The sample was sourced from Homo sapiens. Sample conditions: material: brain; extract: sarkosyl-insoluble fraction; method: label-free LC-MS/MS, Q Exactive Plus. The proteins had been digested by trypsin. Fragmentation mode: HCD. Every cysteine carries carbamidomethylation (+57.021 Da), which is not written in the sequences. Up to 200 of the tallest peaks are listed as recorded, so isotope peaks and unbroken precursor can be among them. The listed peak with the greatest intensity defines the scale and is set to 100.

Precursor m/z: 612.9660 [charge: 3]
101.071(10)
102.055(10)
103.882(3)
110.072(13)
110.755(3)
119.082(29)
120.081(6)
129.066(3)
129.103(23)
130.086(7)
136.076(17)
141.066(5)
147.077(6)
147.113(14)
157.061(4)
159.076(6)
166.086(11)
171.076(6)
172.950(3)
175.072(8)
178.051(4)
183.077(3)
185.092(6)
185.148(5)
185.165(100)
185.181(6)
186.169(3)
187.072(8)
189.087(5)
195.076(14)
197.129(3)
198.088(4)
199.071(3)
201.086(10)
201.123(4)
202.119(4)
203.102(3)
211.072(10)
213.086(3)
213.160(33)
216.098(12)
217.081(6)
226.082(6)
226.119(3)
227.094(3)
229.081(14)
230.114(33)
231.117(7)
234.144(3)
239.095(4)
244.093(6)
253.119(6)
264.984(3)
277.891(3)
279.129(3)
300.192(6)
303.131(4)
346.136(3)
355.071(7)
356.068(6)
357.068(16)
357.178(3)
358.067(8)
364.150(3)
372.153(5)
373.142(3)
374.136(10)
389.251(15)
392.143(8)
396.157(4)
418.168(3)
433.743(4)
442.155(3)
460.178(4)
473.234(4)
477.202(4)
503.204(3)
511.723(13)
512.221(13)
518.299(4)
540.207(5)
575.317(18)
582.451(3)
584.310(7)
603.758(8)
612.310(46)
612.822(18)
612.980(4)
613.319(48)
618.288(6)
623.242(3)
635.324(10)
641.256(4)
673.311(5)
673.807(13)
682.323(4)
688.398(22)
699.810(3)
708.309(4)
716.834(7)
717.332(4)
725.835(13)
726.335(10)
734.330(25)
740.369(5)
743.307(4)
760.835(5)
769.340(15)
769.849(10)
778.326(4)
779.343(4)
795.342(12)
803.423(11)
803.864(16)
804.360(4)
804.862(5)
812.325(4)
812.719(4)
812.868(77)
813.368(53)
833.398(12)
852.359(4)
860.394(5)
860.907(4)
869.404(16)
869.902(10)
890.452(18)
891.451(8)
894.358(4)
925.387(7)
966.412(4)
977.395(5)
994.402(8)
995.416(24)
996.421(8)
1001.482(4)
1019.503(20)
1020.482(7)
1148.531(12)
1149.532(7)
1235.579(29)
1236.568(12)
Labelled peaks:
101.071 Q immonium
102.055 E immonium
129.103 y1-H2O+
130.086 y1-NH3+
147.077 SS-CO internal
147.113 y1+
157.061 SS-H2O internal
159.076 GE-CO internal
175.072 SS internal
185.165 a2+
186.169 a2+ isotope
187.072 GE internal
189.087 SE-CO internal
198.088 SQ-H2O internal
199.071 SE-H2O internal
201.123 LS internal
213.160 b2+
216.098 SQ internal
217.081 SE internal
226.082 GEG-H2O internal
244.093 GEG internal
300.192 b3+
303.131 SSQ internal
357.178 LGEG internal
389.251 y4+
518.299 y5+
575.317 y6+
584.310 b6-H2O+
618.288 y12++
673.311 y13-H2O++
673.807 y13-NH3++
682.323 y13++
688.398 y7+
716.834 y14-H2O++
717.332 y14-H2O++ isotope
725.835 y14++
726.335 y14++ isotope
760.835 y15-NH3++
769.340 y15++
803.423 y8+
803.864 y16-H2O++
804.360 y16-H2O++ isotope
804.862 y16-H2O++ 2nd isotope
812.868 y16++
813.368 y16++ isotope
860.394 y17-H2O++
860.907 y17-NH3++
869.404 y17++
869.902 y17++ isotope
890.452 y9+
891.451 y9+ isotope
1001.482 y10-H2O+
1019.503 y10+
1148.531 y11+
1149.532 y11+ isotope
1235.579 y12+
Proposed peptide: VLSSSQSEESDLGEGGKK
P(correct): 99%
Modified residues: none | Molecular formula: C74H125N21O33 | Theoretical neutral mass: 1835.8749 Da | Error: +0.7 ppm | Matched intensity: 52% | Cleavages seen: 15 of 17 | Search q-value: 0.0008 | From protein: DCC-interacting protein 13-alpha (APPL1, Q9UKG1) | Organism: Homo sapiens | Termini: one end was not made by the enzyme